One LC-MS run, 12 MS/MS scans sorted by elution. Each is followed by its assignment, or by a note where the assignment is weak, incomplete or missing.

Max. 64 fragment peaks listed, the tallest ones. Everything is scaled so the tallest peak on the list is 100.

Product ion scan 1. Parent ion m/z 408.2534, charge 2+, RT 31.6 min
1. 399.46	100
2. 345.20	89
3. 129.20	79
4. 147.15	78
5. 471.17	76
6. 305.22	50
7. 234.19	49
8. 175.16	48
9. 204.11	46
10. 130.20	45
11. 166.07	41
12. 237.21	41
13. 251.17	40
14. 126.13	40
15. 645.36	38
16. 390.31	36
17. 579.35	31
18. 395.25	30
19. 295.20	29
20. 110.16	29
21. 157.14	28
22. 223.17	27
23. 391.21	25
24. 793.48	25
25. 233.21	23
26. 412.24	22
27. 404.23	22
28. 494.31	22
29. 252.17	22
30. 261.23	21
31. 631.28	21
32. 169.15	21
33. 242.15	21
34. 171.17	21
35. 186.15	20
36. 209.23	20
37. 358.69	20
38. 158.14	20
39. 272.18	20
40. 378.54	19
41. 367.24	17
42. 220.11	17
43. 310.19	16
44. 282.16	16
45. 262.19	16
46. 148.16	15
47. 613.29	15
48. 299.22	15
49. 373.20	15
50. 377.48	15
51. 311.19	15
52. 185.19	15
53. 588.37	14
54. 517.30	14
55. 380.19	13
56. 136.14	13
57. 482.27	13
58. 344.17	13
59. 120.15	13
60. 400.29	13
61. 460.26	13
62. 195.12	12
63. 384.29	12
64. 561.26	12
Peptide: (+42.01)-KGAIVTGK
Match probability: 90%
Labelled peaks: {"prec-H2O^2+": 399.46, "y1-H2O": 129.20, "y1": 147.15, "y3": 305.22, "y2": 204.11, "y7": 645.36, "b4-NH3": 395.25, "b4": 412.24, "y4": 404.23, "b5-NH3": 494.31, "b1": 171.17, "y2-H2O": 186.15, "b3-NH3": 282.16, "b3": 299.22, "y6": 588.37, "y5": 517.30}

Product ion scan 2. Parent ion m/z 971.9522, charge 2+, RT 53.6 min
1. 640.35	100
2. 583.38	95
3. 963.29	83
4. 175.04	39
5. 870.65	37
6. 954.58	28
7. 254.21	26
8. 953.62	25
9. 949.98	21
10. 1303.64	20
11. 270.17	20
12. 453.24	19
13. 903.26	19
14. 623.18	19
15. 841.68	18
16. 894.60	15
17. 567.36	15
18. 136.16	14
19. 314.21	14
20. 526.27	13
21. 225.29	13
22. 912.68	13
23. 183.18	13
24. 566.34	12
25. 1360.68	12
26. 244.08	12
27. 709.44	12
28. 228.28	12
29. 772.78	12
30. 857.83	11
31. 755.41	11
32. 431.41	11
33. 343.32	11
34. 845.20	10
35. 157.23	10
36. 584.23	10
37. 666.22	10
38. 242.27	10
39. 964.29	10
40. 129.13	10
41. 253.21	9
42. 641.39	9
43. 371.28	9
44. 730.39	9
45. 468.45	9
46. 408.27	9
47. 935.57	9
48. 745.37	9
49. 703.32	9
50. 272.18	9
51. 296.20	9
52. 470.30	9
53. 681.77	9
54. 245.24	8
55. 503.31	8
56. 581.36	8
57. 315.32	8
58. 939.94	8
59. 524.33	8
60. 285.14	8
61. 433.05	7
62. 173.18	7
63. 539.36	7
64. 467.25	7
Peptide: RLPTDFNEGASN(+0.98)NTYSR
Match probability: 95%
Labelled peaks: {"y5": 640.35, "b5": 583.38, "prec-H2O^2+": 963.29, "y1": 175.04, "b12": 1303.64, "b2": 270.17, "imm Y": 136.16, "y4": 526.27, "b5-NH3": 566.34, "y12": 1360.68, "b13^2+": 709.44, "y6": 755.41, "y1-H2O": 157.23, "b5 isotope": 584.23, "a2": 242.27, "a1": 129.13, "b2-NH3": 253.21, "y5 isotope": 641.39, "b6": 730.39, "b4": 468.45, "y3-NH3": 408.27}

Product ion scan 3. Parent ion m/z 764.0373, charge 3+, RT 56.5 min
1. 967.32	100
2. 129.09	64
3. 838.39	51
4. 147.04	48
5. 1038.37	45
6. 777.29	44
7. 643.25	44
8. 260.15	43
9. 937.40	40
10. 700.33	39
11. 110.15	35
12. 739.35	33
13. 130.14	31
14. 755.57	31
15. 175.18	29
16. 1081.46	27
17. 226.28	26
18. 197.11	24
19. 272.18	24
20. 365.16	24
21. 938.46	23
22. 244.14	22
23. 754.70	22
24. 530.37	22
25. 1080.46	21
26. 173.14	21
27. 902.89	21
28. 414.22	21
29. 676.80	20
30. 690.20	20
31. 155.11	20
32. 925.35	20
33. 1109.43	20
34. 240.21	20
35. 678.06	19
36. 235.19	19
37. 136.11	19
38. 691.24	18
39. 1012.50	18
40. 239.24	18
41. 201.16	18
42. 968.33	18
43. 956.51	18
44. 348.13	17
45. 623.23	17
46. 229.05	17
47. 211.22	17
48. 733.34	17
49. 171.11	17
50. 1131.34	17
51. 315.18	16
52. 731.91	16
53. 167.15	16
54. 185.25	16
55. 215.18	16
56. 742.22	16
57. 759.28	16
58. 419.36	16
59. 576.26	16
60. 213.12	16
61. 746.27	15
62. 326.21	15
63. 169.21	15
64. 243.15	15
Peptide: GIH(+57.02)PNYVEITATC(+57.02)SC(+57.02)GNVIK
Match probability: 90%
Labelled peaks: {"b8": 967.32, "y1-H2O": 129.09, "b7": 838.39, "y1": 147.04, "y9": 1038.37, "y7": 777.29, "y2": 260.15, "y8": 937.40, "b6": 739.35, "b3": 365.16, "y8 isotope": 938.46, "y5": 530.37, "b9": 1080.46, "y6": 690.20, "y10": 1109.43, "imm Y": 136.11, "b8 isotope": 968.33, "b2": 171.11, "b5": 576.26, "y2-NH3": 243.15}

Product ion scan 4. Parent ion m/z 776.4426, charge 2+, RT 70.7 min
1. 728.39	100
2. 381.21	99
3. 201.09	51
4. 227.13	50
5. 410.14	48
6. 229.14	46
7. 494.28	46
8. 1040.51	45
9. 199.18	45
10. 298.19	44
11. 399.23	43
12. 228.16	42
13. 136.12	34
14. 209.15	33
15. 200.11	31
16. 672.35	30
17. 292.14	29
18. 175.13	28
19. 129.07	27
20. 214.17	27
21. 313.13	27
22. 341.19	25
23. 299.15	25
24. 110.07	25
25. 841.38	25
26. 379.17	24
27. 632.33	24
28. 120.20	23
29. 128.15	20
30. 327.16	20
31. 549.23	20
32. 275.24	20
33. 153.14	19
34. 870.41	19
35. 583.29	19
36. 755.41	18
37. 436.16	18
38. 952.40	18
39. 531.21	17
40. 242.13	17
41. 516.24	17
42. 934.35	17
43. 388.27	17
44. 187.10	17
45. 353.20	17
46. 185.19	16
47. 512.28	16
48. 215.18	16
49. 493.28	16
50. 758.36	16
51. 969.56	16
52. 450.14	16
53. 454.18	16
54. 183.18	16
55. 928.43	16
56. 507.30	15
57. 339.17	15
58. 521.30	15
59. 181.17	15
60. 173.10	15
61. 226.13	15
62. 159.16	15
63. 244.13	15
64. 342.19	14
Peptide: (+42.01)-LAATIAQLPDQIGAK
Match probability: 90%
Labelled peaks: {"y7": 728.39, "b4-H2O": 381.21, "y2-NH3": 201.09, "b2": 227.13, "b5-H2O": 494.28, "y10": 1040.51, "a2": 199.18, "b3": 298.19, "b4": 399.23, "b2-H2O": 209.15, "y1-H2O": 129.07, "y8": 841.38, "a1": 128.15, "y3": 275.24, "b6": 583.29, "y5": 516.24, "y4": 388.27, "b5": 512.28, "y9": 969.56}

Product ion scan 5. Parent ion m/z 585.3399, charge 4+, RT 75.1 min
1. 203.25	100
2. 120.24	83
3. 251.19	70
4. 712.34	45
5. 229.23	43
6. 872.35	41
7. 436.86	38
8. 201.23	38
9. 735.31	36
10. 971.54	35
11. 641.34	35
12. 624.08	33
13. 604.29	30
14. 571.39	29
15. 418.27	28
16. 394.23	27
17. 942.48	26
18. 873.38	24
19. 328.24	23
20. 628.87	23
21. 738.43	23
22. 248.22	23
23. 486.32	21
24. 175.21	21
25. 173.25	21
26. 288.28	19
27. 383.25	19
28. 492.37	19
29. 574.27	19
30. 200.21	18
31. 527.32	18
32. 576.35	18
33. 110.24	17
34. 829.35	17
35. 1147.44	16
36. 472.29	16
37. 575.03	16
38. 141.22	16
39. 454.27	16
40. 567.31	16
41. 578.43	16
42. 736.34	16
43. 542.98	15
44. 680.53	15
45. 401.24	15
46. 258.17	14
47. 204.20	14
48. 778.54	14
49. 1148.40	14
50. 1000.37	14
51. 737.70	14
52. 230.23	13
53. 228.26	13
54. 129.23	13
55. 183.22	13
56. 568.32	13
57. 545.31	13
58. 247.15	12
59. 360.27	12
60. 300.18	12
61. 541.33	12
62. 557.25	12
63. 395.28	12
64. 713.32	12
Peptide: K(+57.02)LLDNAAADLTAISGQKPLITK
Match probability: 75%
Labelled peaks: {"b6": 712.34, "y9": 971.54, "b5": 641.34, "y5": 571.39, "b3-H2O": 394.23, "y12^2+": 628.87, "y2": 248.22, "y9^2+": 486.32, "b4": 527.32, "y11^2+": 578.43, "y10^2+ or y16^3+": 542.98, "y15^2+": 778.54, "b6 isotope": 713.32}

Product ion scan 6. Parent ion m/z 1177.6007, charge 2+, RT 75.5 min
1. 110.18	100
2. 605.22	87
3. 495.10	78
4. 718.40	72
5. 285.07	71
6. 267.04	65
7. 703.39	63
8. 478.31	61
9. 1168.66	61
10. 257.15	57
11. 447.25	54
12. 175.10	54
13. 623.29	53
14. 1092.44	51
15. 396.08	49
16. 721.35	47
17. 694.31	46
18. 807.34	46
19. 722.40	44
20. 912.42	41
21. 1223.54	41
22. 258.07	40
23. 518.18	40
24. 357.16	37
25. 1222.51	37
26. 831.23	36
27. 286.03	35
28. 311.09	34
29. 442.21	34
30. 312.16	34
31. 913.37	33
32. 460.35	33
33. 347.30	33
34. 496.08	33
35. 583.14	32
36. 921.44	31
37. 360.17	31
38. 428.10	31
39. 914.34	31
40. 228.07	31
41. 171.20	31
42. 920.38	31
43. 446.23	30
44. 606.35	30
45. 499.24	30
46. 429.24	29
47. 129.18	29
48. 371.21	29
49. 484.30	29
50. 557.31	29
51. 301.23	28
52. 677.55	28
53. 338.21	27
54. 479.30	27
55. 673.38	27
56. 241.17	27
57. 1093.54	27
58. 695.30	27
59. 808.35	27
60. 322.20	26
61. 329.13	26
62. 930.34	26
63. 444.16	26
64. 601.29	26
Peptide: HEEVQALLGDAGIIADQDRFR as its M+1 isotope
Match probability: 98%
Labelled peaks: {"b5-H2O": 605.22, "b4": 495.10, "b2": 267.04, "y3": 478.31, "y1": 175.10, "b5": 623.29, "b10": 1092.44, "b3": 396.08, "y5": 721.35, "b6": 694.31, "b7": 807.34, "b4 isotope": 496.08, "b8": 920.38, "b5-H2O isotope": 606.35, "b10 isotope": 1093.54, "b6 isotope": 695.30, "b7 isotope": 808.35, "y2": 322.20}

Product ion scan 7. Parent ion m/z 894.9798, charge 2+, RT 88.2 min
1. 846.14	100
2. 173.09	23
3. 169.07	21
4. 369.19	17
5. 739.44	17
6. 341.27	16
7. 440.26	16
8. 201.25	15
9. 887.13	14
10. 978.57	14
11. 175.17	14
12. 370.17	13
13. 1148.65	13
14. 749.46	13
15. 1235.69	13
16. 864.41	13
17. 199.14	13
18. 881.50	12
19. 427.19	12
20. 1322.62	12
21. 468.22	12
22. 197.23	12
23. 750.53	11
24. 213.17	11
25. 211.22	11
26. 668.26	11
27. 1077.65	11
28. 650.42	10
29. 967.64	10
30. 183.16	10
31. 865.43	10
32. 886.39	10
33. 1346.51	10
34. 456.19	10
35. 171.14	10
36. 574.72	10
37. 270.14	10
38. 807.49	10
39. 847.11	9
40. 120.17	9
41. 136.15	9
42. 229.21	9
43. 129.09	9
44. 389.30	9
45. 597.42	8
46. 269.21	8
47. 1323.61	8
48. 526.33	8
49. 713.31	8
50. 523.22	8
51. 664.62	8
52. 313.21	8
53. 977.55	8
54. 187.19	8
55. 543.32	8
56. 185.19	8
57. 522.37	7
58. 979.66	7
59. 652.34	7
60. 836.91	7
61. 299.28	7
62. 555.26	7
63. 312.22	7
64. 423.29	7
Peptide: VPN(+0.98)GVSGTVIDVQVFTR
Match probability: 99%
Labelled peaks: {"a2": 169.07, "b4": 369.19, "y14^2+": 739.44, "a4": 341.27, "a5": 440.26, "y1": 175.17, "y6": 749.46, "y7": 864.41, "b5": 468.22, "b2": 197.23, "y5": 650.42, "imm F": 120.17, "b8": 713.31, "y8": 977.55, "y4": 522.37, "y12-H2O^2+": 652.34, "b6": 555.26, "b3": 312.22, "y3": 423.29}

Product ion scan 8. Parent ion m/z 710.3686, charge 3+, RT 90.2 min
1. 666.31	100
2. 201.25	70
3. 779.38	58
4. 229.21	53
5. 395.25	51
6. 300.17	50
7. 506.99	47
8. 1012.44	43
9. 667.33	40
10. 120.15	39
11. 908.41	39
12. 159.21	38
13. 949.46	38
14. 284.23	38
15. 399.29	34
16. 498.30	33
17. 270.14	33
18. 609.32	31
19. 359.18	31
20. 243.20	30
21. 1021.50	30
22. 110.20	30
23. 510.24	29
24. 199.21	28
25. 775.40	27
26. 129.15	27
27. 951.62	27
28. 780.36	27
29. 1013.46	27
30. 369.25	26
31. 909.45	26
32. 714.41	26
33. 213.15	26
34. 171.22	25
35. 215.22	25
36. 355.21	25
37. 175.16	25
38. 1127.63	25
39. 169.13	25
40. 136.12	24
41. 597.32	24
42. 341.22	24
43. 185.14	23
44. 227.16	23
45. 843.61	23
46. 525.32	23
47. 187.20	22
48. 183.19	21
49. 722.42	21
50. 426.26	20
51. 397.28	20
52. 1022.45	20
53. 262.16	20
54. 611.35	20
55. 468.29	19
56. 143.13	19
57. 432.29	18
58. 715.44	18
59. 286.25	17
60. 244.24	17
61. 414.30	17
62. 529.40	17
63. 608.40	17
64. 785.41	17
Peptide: (+42.01)-LAGLQTNPDGVLELGVDYGR
Match probability: 85%
Labelled peaks: {"y6": 666.31, "y7": 779.38, "y3": 395.25, "y6 isotope": 667.33, "y8": 908.41, "b18^2+": 949.46, "b3": 284.23, "y5": 609.32, "y9": 1021.50, "y4": 510.24, "a2 or b4^2+": 199.21, "y7 isotope": 780.36, "a4": 369.25, "y8 isotope": 909.45, "y1": 175.16, "imm Y": 136.12, "b2": 227.16, "b5": 525.32, "b7-H2O": 722.42, "b4": 397.28, "y9 isotope": 1022.45, "b12^2+": 611.35, "b6-H2O": 608.40}

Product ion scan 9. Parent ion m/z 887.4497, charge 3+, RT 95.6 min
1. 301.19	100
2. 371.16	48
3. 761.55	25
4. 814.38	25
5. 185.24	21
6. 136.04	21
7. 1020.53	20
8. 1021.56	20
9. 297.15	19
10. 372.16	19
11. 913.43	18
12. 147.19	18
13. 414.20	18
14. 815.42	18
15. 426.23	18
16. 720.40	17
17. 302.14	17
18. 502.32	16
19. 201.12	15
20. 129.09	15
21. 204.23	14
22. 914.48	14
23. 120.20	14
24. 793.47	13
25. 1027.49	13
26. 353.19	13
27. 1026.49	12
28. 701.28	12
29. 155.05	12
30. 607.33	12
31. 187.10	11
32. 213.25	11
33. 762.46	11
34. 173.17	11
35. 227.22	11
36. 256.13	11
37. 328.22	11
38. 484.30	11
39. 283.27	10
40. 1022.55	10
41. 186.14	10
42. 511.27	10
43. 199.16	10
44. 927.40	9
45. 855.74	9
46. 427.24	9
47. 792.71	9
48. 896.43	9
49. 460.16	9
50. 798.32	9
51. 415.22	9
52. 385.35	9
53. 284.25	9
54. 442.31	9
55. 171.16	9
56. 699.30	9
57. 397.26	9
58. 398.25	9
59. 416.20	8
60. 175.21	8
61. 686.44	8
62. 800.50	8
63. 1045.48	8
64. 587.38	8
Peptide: IVDAQGN(+0.98)DVLIPGTDMPAQYFLPGK
Match probability: 60%
Not ruled out: IVDAQ(+0.98)GNDVLIPGTDMPAQYFLPGK 35%
Too few site-determining ions to place the modification firmly.
Labelled peaks (first sequence): {"y3": 301.19, "a4": 371.16, "y14^2+": 761.55, "b8": 814.38, "a2": 185.24, "imm Y": 136.04, "y9": 1020.53, "b9": 913.43, "y1": 147.19, "y4": 414.20, "y1-H2O": 129.09, "y2": 204.23, "imm F": 120.20, "b10": 1026.49, "y2-NH3": 187.10, "b2": 213.25, "b3": 328.22, "b7": 699.30, "y4-NH3": 397.26}

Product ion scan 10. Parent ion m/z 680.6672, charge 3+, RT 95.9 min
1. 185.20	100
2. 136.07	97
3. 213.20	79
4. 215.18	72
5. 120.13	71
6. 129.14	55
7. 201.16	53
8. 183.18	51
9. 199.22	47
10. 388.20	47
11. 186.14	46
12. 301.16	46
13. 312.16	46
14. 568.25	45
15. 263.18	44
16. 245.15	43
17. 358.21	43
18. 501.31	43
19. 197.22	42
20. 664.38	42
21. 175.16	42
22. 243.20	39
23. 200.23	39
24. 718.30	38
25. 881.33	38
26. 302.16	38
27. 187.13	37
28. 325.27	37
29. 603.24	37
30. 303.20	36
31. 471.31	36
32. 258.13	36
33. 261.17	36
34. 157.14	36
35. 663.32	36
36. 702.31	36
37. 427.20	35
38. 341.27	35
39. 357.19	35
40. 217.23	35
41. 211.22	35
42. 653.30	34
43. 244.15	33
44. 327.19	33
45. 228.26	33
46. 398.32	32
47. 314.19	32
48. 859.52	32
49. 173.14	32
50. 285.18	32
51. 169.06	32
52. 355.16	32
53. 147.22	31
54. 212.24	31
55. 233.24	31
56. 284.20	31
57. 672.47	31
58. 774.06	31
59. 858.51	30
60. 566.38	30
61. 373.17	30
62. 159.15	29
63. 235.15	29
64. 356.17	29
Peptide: QKQAM(+15.99)VMAAQGYDQVAQR as its M+1 isotope
Match probability: 65%
Labelled peaks: {"imm Y": 136.07, "y10^2+": 568.25, "y1": 175.16, "b5": 603.24, "b6": 702.31, "a3": 357.19}

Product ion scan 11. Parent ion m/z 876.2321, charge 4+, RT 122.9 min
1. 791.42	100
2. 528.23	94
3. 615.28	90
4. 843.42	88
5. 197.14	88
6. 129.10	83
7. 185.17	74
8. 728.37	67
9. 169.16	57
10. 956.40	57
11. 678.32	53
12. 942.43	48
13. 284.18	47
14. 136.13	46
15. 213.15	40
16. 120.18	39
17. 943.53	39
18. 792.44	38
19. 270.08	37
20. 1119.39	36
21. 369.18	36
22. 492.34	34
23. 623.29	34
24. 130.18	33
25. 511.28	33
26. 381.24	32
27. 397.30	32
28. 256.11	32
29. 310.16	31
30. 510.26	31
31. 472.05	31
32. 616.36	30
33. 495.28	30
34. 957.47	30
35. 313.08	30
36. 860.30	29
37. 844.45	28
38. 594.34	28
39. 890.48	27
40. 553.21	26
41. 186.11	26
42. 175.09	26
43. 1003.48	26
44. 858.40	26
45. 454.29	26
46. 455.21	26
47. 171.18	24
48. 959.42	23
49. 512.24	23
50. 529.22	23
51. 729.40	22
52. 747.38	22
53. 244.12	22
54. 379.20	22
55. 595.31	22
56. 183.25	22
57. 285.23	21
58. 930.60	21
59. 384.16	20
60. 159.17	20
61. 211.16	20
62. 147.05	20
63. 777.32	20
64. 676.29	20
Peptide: VIPAPLLGEIPWLGVSPSQAATGQYLDLSPLE(+14.02)R
Match probability: 40%
Labelled peaks: {"y4": 528.23, "y5": 615.28, "y7": 843.42, "a2": 185.17, "y6": 728.37, "y8": 956.40, "imm Y": 136.13, "b2": 213.15, "b4": 381.24, "b3": 310.16, "y5 isotope": 616.36, "y8 isotope": 957.47, "y7 isotope": 844.45, "b9": 890.48, "y1": 175.09, "b10": 1003.48, "y4 isotope": 529.22, "y6 isotope": 729.40, "y17^2+": 930.60, "imm W": 159.17}

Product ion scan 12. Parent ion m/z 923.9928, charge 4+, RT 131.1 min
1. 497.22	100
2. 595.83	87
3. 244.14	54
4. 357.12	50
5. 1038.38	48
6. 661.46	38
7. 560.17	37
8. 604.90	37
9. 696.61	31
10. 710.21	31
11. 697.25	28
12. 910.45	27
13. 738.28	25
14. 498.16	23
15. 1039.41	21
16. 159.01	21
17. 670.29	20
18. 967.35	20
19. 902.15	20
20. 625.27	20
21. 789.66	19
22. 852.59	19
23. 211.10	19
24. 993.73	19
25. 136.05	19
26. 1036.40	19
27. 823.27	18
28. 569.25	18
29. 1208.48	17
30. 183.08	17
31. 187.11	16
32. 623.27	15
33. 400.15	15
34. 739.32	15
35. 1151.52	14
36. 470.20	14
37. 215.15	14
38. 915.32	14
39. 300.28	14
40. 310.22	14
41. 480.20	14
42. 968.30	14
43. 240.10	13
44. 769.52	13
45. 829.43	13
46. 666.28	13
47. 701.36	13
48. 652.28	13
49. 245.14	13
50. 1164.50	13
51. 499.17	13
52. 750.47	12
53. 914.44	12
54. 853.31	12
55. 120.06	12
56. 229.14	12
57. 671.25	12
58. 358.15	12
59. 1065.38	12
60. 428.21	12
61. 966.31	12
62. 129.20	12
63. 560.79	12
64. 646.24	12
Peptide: (+26.02)-LGC(+57.02)INHAMLTALAVEQAGLPLVGWIANDIQPPGAR
Match probability: 85%
Labelled peaks: {"y5": 497.22, "b3": 357.12, "y10": 1038.38, "b12^2+": 661.46, "b11^2+": 604.90, "b17^2+": 910.45, "y7": 738.28, "y5 isotope": 498.16, "y10 isotope": 1039.41, "imm W": 159.01, "y9": 967.35, "y6": 625.27, "y16^2+": 852.59, "b9": 1036.40, "b10^2+": 569.25, "b11": 1208.48, "y4": 400.15, "y7 isotope": 739.32, "y11": 1151.52, "b4": 470.20, "y5-NH3": 480.20, "y9 isotope": 968.30, "y8": 853.31, "b3 isotope": 358.15}

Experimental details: Derived from Salmonella phage SPN3US. Sample conditions: material: cells; medium: M9CA medium with glucose. The proteins underwent trypsin digestion. MS used: Orbitrap Fusion Lumos. Expect fragment mass errors of up to 0.5 m/z.